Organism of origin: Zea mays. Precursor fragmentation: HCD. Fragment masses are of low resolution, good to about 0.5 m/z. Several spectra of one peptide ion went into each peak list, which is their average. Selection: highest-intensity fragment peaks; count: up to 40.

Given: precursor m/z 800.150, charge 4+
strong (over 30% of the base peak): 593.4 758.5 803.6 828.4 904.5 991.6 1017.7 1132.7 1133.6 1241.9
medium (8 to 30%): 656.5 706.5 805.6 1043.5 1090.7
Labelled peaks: 593.4 (y5); 706.5 (y6 +L); 904.5 (y8 +PT); 1017.7 (y9 +L); 1132.7 (y10 +D); 1241.9 (y21++); 828.4 (y21+++); 1133.6 (y10 M+1)
First choice: NTATLAGSLFTLHC[+57.0215]SQIHIDLPTLSDEDK - 0.60